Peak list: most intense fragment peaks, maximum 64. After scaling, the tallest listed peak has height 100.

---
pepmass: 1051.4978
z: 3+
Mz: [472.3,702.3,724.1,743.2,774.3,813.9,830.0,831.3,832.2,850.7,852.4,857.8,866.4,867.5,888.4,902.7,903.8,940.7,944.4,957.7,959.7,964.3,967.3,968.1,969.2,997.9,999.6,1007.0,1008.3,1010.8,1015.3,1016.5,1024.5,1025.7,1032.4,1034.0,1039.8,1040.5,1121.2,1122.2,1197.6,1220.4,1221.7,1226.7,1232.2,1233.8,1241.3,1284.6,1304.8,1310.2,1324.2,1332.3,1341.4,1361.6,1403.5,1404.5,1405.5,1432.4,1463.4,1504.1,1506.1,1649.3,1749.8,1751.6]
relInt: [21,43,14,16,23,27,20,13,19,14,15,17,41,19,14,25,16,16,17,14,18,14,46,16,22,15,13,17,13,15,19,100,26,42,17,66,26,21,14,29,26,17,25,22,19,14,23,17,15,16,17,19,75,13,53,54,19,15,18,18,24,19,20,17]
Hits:
1. LDQSDNSPTYVQQATTPAEYEIQTPEVK - highly likely
Modified residues: none
Chemical formula: C136H210N34O52
Calculated mass: 3151.4833 Da
Error: -3.7 ppm
Backbone bonds with an ion: 9 of 27
From protein: Uncharacterized protein (KP509_07G019100, A0A8T2UCG8)
Protein positions: 4031-4058
Measured neutral mass: 3151.472 Da
Stretches of unproven order: L1-S7, P8-Y10, Q12-A14, P17-A18, E19-I22, Q23-T24, P25-V27
Peak labels: y18²⁺ at 1016.5; b24²⁺ at 1341.4; y12 at 1403.5; y17²⁺ at 967.3; y12²⁺ at 702.3; b16-H2O²⁺ at 866.4; y21²⁺ at 1197.6; b14²⁺ at 774.3; b22²⁺ at 1226.7; y4 at 472.3; b16 at 1749.8; b24-H2O²⁺ at 1332.3; b27²⁺ at 1504.1; b18²⁺ at 959.7; b11 at 1220.4; b7-NH3 at 743.2

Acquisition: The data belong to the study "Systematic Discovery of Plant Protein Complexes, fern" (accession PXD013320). Sample organism: Ceratopteris richardii. Sample conditions: run type: fraction series; material: frond extract; extract: native extract, size exclusion chromatography. Cleaved with trypsin. Instrument | Orbitrap Fusion. Expect fragment mass errors of up to 0.5 m/z.